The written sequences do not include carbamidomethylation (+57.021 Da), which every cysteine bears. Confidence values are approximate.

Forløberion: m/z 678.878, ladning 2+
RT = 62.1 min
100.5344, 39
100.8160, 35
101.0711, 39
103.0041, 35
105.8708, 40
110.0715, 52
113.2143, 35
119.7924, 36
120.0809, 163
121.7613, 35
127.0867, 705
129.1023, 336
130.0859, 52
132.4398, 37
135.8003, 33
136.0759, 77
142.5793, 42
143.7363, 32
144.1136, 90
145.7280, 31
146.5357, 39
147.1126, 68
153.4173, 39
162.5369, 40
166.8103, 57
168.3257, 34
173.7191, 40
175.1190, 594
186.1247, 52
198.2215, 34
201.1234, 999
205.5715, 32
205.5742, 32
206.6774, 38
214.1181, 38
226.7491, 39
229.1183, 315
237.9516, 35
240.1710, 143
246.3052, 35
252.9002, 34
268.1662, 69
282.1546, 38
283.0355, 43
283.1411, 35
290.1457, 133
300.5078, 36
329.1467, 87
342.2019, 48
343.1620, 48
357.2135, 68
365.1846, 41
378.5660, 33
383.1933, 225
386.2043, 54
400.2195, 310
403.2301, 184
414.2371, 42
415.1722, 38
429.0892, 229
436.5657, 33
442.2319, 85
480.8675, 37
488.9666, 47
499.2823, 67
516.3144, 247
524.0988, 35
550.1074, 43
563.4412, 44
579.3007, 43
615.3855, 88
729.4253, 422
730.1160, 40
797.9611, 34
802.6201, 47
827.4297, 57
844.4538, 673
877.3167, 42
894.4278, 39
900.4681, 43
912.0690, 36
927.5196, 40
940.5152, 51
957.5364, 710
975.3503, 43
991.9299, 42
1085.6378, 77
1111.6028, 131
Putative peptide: [Carbamyl]-DLKLDNVLLDR - probable, 85% / DLK[Carbamyl]LDNVLLDR - unlikely, 15%
Too few site-determining ions to place the modification firmly.
Mods: carbamylation on the N-terminus
Molecular formula: C58H101N17O20
Cleavages seen: 9 of 10
Protein match: Protein kinase C delta type (PRKCD, Q05655)
Location: 473-483
Species: Homo sapiens
Neutral mass: 1355.741 Da
Peak identities, assuming the first:
y1	175.1190
y2	290.1457
internal DNV	329.1467
internal LLD	342.2019
internal LDN	343.1620
internal KLD	357.2135
b3-17	383.1933
y3-17	386.2043
b3	400.2195
y3	403.2301
internal LDNV	442.2319
y4-17	499.2823
y4	516.3144
y5	615.3855
y6	729.4253
y7-17	827.4297
y7	844.4538
y8-17	940.5152
y8	957.5364
y9	1085.6378

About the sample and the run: Material from Homo sapiens was analysed. Experimental condition: clinical group: histologically normal; time: adult; material: monocytes; extract: SDS-PAGE gel protein fractionation; method: gel fractionation, LTQ Orbitrap Velos; fraction: 08. enzyme=trypsin. Precursors were fragmented using HCD.